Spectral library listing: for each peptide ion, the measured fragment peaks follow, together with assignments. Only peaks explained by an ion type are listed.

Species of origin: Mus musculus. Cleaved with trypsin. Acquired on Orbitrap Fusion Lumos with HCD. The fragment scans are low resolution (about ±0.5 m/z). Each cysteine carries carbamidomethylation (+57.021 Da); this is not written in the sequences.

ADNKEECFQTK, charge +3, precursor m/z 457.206
120.13   31 Imm-F,
129.14   100 y1-H2O,
147.11   46 y1,
159.08   50 a2,
187.11   38 b2,
230.11   23 y2-H2O,
248.17   58 y2,
358.22   27 y3-H2O,
376.23   31 y3,
523.25   69 y4,
524.18   23 y4+i,
535.17   44 y8²⁺,
592.42   80 y9²⁺,
649.96   90 y10²⁺,
683.28   41 y5,
812.31   55 y6,
813.30   25 y6+i,
923.35   24 y7-H2O,
941.38   56 y7,
942.33   33 y7+i
Chance of being right: 99%

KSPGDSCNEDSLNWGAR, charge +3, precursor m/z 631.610
175.14   23 y1,
216.12   28 b2,
303.17   34 y3,
485.19   37 b5,
489.21   41 y4,
586.19   22 y5-NH3,
603.27   100 y5,
604.24   33 y5+i,
716.30   27 y6,
918.37   42 y8,
919.42   19 y8+i
Chance of being right: 99%